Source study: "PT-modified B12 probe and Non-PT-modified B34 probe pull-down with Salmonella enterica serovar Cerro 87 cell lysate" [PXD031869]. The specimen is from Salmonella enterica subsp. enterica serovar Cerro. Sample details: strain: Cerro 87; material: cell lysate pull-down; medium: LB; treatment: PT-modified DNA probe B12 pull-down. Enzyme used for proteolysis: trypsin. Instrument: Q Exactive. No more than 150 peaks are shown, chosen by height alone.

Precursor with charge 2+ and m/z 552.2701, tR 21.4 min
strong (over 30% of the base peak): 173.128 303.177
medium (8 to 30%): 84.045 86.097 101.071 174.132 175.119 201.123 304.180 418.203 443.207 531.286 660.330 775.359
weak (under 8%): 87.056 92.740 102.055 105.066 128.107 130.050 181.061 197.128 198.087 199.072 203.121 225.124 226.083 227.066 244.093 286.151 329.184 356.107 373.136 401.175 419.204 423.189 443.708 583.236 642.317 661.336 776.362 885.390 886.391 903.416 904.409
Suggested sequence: SIQDEIDQR (prob. 99%)
Modified residues: none
Chemical formula: C44H74N14O19
Precursor mass error: +0.2 ppm
Cleavages seen: 7 of 8
Neutral mass: 1102.526 Da
Ion assignments:
* 84.045 = imm(E-H2O)
* 86.097 = imm(L/I)
* 101.071 = imm(Q)
* 102.055 = imm(E)
* 173.128 = a2
* 174.132 = a2 M+1
* 175.119 = y1
* 201.123 = b2
* 244.093 = QD internal
* 286.151 = y2-NH3
* 303.177 = y2
* 304.180 = y2 M+1
* 329.184 = b3
* 373.136 = QDE internal
* 401.175 = y3-NH3
* 418.203 = y3
* 419.204 = y3 M+1
* 443.207 = y7-H2O²⁺
* 443.708 = y7-H2O²⁺ M+1
* 531.286 = y4
* 642.317 = y5-H2O
* 660.330 = y5
* 661.336 = y5 M+1
* 775.359 = y6
* 776.362 = y6 M+1
* 886.391 = y7-NH3
* 903.416 = y7